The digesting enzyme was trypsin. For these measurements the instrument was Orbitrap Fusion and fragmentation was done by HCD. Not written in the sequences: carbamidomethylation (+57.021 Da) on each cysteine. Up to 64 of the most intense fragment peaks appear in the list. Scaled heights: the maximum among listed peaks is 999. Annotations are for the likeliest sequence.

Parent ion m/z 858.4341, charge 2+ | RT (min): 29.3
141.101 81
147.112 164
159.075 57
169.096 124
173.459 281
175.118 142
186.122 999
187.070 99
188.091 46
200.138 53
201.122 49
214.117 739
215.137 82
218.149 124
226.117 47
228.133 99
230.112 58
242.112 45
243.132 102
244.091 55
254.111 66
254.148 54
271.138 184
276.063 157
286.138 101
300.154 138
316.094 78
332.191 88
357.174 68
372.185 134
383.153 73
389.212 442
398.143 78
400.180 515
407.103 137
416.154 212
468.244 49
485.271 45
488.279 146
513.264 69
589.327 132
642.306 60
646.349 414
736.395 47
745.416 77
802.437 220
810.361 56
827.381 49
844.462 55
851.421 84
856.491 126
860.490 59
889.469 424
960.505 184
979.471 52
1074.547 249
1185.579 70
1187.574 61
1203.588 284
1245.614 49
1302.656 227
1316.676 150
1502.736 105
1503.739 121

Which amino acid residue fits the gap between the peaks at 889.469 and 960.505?
Observed 71.036, residue mass 71.037, matched to alanine (A).

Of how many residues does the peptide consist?
Number of residues: 18.

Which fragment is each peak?
147.112 y1; 159.075 int AS; 186.122 a2; 187.070 int GE; 200.138 y2-H2O; 201.122 y2-NH3; 214.117 b2; 215.137 int EL-CO; 218.149 y2; 243.132 int EL; 244.091 int EN; 254.111 b3-NH3; 271.138 b3; 286.138 int VGE; 300.154 int GEL; 332.191 y3; 357.174 int LEN; 372.185 y4-NH3; 383.153 b4-NH3; 389.212 y4; 400.180 b4; 485.271 a5; 488.279 y5; 513.264 b5; 589.327 y6; 642.306 b6; 646.349 y7; 745.416 y8; 802.437 y9; 810.361 b8-NH3; 827.381 b8; 889.469 y10; 960.505 y11; 1074.547 y12; 1185.579 y13-H2O; 1203.588 y13; 1316.676 y14; 1502.736 y16; 1503.739 y16 M+1

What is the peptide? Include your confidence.
NVGELENASGVGTVGNAK (confidence 99%)